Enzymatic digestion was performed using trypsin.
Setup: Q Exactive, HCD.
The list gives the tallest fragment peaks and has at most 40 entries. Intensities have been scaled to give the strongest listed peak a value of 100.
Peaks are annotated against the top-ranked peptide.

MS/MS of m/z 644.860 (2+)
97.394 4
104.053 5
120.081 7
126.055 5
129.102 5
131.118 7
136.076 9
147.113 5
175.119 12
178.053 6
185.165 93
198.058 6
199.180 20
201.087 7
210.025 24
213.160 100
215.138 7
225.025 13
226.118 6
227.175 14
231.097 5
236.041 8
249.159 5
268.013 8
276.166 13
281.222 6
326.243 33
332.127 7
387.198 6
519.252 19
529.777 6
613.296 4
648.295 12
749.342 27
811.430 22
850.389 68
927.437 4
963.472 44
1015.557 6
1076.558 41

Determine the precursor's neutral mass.
1287.705 Da, i.e. (m/z − 1.00728) × 2.

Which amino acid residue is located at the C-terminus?
R, arginine.

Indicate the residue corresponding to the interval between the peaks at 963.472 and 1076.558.
Difference 113.086, in line with leucine or isoleucine (L/I) (residue mass 113.084).

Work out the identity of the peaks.
175.12: y1 | 276.17: y2 | 519.25: y5 | 648.30: y6 | 749.34: y7 | 850.39: y8 | 963.47: y9 | 1076.56: y10 | 213.16: b2 | 326.24: b3 | 387.20: y3-H2O | 529.78: y10-H2O++ | 185.17: a2 | 199.18: int(II-CO) | 215.14: int(LT) | 227.18: int(II) | 231.10: int(TE)

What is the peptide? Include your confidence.
VIILTTEGGETR
P(correct): 99%

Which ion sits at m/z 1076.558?
m/z: 1076.558 | Ion: y10 | Description: the last 10 residues (ILTTEGGETR), charge 1+

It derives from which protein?
Glucosidase II subunit alpha (PLOB_00041406, A0ABN8PC39), residues 741 to 752.

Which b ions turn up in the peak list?
b2 and b3.

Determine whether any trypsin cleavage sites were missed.
Zero missed sites.